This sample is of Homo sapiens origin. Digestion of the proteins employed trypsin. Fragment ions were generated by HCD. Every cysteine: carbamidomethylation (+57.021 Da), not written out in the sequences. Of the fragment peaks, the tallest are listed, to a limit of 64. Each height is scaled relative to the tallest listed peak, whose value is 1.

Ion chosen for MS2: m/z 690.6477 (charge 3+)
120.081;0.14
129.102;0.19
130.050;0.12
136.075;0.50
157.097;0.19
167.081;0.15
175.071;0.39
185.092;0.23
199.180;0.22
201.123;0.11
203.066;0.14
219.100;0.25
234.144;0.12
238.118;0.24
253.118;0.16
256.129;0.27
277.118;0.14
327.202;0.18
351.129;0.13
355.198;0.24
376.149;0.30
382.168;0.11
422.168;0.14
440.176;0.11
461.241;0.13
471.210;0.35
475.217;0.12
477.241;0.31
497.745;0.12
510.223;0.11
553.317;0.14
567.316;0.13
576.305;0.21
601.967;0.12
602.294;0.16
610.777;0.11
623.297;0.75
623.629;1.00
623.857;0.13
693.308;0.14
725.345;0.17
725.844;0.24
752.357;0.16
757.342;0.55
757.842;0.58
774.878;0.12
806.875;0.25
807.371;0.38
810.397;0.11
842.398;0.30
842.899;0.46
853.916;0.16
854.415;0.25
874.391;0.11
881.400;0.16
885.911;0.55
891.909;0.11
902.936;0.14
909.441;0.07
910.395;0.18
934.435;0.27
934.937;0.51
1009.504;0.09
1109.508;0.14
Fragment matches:
234.144: y(2)
510.223: y(4)
752.357: y(6)
881.400: y(7)
497.745: y(8)(2+)
1109.508: y(9)
757.342: y(12)(2+)
806.875: y(13)(2+)
842.398: y(14)(2+)
885.911: y(15)(2+)
934.435: y(16)(2+)
623.297: y(16)(3+)
203.066: b(2)
129.102: y(1)-H2O
610.777: y(10)-NH3(2+)
725.345: y(12)-CH4SO(2+)
774.878: y(13)-CH4SO(2+)
810.397: y(14)-CH4SO(2+)
853.916: y(15)-CH4SO(2+)
440.176: b(5)-H2O
175.071: a(2)
238.118: internal PSA-H2O
256.129: internal PSA
355.198: internal PSAV
120.081: imm. F
623.629: y(16)(3+) iso1
725.844: y(12)-CH4SO(2+) iso1
757.842: y(12)(2+) iso1
807.371: y(13)(2+) iso1
842.899: y(14)(2+) iso1
854.415: y(15)-CH4SO(2+) iso1
934.937: y(16)(2+) iso1
Assignment: DSPSAVFEQDLENKEM[Oxidation]SK (99%)
Modified residues: oxidation on M16; Elemental formula: C86H136N22O35S; Precursor error: -2.2 ppm; Backbone bonds with an ion: 11 of 17; From protein: Ubiquitin carboxyl-terminal hydrolase 38 (USP38, Q8NB14); Order not shown by the fragments: D1-S2, F7-Q9, N13-K14, E15-M16, S17-K18